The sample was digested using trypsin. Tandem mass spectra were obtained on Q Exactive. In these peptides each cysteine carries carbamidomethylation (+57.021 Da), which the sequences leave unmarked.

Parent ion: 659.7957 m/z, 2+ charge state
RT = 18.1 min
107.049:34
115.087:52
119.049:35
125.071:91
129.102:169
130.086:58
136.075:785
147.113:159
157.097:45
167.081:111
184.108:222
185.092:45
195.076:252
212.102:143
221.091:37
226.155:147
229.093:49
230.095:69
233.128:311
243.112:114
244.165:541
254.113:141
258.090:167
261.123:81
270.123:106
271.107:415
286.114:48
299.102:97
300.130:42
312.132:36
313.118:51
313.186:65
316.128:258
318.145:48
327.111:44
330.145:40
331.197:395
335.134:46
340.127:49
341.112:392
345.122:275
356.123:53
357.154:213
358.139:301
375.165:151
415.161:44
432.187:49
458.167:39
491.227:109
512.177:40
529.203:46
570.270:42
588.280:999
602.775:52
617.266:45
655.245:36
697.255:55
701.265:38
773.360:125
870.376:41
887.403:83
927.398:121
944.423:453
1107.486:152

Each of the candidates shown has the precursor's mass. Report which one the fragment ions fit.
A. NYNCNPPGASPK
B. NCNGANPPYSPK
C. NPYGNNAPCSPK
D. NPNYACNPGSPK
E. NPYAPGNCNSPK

The answer is C. Matched fragment ions of the b and y series: 4 for A, 4 for B, 13 for C, 6 for D and 8 for E.

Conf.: very strong
Matched peaks: 129.102 -> y1-H2O; 130.086 -> y1-NH3; 136.075 -> immonium Y; 147.113 -> y1; 157.097 -> int(SP-CO); 167.081 -> int(SP-H2O); 184.108 -> a2; 185.092 -> int(SP); 195.076 -> b2-NH3; 212.102 -> b2; 221.091 -> int(YG); 226.155 -> y2-H2O; 229.093 -> int(NN); 230.095 -> int(PC-CO); 233.128 -> int(PY-CO); 244.165 -> y2; 258.090 -> int(PC); 261.123 -> int(PY); 286.114 -> int(GNN); 300.130 -> int(NNA); 313.186 -> y3-H2O; 318.145 -> int(PYG); 327.111 -> int(PCS-H2O); 331.197 -> y3; 335.134 -> int(YGN); 345.122 -> int(PCS); 357.154 -> b3-H2O; 358.139 -> b3-NH3; 375.165 -> b3; 415.161 -> b4-NH3; 432.187 -> b4; 491.227 -> y4; 529.203 -> b5-NH3; 570.270 -> y5-H2O; 588.280 -> y5; 602.775 -> y11++; 617.266 -> int(PYGNNA); 773.360 -> y7; 870.376 -> y8-NH3; 887.403 -> y8; 927.398 -> y9-NH3; 944.423 -> y9; 1107.486 -> y10